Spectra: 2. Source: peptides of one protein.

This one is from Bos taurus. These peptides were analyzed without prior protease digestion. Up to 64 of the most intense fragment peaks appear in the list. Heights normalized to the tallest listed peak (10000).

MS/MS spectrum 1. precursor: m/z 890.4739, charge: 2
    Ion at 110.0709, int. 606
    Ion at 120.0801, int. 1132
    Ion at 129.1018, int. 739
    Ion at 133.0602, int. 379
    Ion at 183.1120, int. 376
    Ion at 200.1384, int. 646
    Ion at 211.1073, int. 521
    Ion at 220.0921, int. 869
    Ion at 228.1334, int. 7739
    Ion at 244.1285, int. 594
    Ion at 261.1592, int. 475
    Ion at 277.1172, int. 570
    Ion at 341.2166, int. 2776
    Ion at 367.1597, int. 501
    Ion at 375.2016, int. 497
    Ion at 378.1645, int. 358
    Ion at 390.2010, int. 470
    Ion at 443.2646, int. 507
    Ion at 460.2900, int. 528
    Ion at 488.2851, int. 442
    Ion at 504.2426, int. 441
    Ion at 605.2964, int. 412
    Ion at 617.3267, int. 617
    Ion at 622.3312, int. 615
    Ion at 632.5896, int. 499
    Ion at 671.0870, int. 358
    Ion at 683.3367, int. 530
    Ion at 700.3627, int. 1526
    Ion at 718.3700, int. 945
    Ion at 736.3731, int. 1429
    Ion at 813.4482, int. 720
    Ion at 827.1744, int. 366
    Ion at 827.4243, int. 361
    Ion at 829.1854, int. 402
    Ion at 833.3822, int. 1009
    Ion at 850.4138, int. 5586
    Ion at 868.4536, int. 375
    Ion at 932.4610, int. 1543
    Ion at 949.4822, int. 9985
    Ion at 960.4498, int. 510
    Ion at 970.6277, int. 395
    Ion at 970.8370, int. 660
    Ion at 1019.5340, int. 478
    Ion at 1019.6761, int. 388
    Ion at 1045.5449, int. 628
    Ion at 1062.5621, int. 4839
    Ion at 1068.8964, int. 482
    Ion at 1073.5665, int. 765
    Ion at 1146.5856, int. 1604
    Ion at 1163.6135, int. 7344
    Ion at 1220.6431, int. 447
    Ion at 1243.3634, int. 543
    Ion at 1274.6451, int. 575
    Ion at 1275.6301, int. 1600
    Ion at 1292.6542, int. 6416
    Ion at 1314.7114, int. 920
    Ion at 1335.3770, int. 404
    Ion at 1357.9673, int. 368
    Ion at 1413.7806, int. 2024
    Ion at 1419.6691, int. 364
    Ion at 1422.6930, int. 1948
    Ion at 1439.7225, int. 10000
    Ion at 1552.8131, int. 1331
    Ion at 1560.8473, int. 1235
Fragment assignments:
m/z 133.0602: y1
m/z 220.0921: y2
m/z 367.1597: y3
m/z 622.3312: y5
m/z 736.3731: y6
m/z 850.4138: y7
m/z 949.4822: y8
m/z 1062.5621: y9
m/z 1163.6135: y10
m/z 1292.6542: y11
m/z 1439.7225: y12
m/z 1552.8131: y13
m/z 228.1334: b2
m/z 341.2166: b3
m/z 488.2851: b4
m/z 617.3267: b5
m/z 718.3700: b6
m/z 1314.7114: b11
m/z 1413.7806: b12
m/z 1560.8473: b13
m/z 605.2964: y5-NH3
m/z 833.3822: y7-NH3
m/z 932.4610: y8-NH3
m/z 1045.5449: y9-NH3
m/z 1146.5856: y10-NH3
m/z 1274.6451: y11-H2O
m/z 1275.6301: y11-NH3
m/z 1422.6930: y12-NH3
m/z 211.1073: b2-NH3
m/z 700.3627: b6-H2O
m/z 813.4482: b7-H2O
m/z 200.1384: a2
m/z 460.2900: a4
m/z 261.1592: internal IF
m/z 277.1172: internal FE
m/z 375.2016: internal NIF
m/z 378.1645: internal FET
m/z 390.2010: internal IFE
m/z 504.2426: internal NIFE
m/z 120.0801: F immonium
Peptide call: LNIFETIVNNRVFSN
Estimated probability: 99%

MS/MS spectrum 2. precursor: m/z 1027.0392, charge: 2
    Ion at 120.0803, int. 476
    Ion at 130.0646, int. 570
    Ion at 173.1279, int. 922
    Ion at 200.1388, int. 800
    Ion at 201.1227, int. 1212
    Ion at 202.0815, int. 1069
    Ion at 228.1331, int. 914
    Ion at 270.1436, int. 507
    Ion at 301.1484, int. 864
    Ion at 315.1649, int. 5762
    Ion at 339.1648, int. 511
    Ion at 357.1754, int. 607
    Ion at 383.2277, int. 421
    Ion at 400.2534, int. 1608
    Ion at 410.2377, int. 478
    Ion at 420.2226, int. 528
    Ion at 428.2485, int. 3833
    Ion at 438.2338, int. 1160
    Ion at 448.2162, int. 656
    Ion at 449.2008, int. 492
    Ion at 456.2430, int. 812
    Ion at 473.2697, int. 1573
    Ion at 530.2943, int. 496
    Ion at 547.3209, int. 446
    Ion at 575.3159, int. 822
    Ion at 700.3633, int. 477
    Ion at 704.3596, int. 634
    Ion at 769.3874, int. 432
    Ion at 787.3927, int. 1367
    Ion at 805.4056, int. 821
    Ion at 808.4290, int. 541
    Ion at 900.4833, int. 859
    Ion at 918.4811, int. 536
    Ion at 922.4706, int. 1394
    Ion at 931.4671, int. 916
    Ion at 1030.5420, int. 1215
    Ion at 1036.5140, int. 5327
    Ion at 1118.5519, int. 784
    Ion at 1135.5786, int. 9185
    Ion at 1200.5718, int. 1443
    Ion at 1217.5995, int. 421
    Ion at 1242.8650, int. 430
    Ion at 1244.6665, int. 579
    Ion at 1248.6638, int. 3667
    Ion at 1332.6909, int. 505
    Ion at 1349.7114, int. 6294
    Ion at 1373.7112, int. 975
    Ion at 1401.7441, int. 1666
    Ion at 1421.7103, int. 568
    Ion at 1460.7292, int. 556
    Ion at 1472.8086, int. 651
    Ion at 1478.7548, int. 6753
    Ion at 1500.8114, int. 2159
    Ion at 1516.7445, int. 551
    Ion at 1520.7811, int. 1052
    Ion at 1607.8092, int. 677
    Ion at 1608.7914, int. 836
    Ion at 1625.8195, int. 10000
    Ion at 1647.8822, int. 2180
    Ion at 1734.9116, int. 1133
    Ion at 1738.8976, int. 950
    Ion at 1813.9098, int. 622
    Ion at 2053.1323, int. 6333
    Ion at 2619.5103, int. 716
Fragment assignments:
m/z 808.4290: y7
m/z 922.4706: y8
m/z 1036.5140: y9
m/z 1135.5786: y10
m/z 1248.6638: y11
m/z 1349.7114: y12
m/z 1478.7548: y13
m/z 1625.8195: y14
m/z 1738.8976: y15
m/z 201.1227: b2
m/z 315.1649: b3
m/z 428.2485: b4
m/z 575.3159: b5
m/z 704.3596: b6
m/z 805.4056: b7
m/z 918.4811: b8
m/z 1401.7441: b12
m/z 1500.8114: b13
m/z 1647.8822: b14
m/z 1734.9116: b15
m/z 301.1484: y3-H2O
m/z 1118.5519: y10-NH3
m/z 1332.6909: y12-NH3
m/z 1607.8092: y14-H2O
m/z 1608.7914: y14-NH3
m/z 410.2377: b4-H2O
m/z 787.3927: b7-H2O
m/z 900.4833: b8-H2O
m/z 173.1279: a2
m/z 400.2534: a4
m/z 547.3209: a5
m/z 1472.8086: a13
m/z 200.1388: internal LN-CO
m/z 202.0815: internal SN
m/z 228.1331: internal LN
m/z 448.2162: internal VFSN
m/z 120.0803: F immonium
Peptide call: SLNIFETIVNNRVFSNVS
Estimated probability: 99%

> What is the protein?
G protein subunit alpha 13 (GNA13, G5E6P3).

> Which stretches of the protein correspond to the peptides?
SLNIFETIVNNRVFSNVS (268-285), LNIFETIVNNRVFSN (269-283).

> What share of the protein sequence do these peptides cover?
A total of 18 of 398 residues (5%).